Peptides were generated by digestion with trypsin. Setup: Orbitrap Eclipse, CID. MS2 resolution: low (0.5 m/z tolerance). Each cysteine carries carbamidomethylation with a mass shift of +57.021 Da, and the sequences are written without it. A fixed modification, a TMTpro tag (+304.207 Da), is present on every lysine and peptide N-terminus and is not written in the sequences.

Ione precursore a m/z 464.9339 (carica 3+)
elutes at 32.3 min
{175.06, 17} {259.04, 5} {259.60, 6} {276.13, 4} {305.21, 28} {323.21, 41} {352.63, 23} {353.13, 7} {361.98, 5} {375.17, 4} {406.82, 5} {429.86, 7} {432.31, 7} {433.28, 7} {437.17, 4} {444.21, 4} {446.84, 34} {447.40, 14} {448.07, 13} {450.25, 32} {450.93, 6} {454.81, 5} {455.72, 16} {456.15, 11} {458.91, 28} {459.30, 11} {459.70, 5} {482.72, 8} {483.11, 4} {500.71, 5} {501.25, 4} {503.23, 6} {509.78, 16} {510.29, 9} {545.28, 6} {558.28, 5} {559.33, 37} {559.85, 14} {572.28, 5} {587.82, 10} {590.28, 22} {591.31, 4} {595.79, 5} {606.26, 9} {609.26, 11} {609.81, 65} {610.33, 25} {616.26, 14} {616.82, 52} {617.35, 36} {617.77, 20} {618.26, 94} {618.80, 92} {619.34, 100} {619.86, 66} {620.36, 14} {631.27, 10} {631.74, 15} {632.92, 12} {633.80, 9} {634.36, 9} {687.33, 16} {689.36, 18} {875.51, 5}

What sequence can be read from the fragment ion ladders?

Since the precursor at m/z 464.9339 has charge 3+, its neutral mass is 1391.780 Da.

Take water plus a proton (19.018) as the start and read the y series from the C-terminus:
y1 175.06: +156.04 = R
y2 276.13: +101.07 = T
y3 375.17: +99.04 = V
y4 503.23: +128.06 = Q
y5 590.28: +87.05 = S
y6 689.36: +99.08 = V
y? 875.51: +186.15 = tentatively W, or A + D, or E + G, or S + V, order unknown
Step from the final y ion to the whole peptide (MH+): 517.28 = tentatively G + R, or N + V, after taking off the terminal +304.21, order unknown

Putting the steps together: {517.28}{186.15}VSQVTR. This is not a full sequence.

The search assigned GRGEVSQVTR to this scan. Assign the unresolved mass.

517.28 Da is [TMTpro]-GR, whose residues add up to 517.330.
186.15 Da is GE, whose residues add up to 186.064.
Total: 1391.781 Da calculated, 1391.780 Da from the precursor.

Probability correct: 0.99
Fragment assignments: 609.81 b9²⁺, 559.33 b8²⁺, 458.91 p-H2O³⁺, 352.63 b4²⁺, 590.28 y5, 689.36 y6, 175.06 y1, 687.33 b4-NH3, 509.78 b7²⁺, 259.60 b2²⁺, 503.23 y4, 875.51 y8, 572.28 y5-H2O, 558.28 b3-NH3, 375.17 y3, 591.31 y5 M+1, 276.13 y2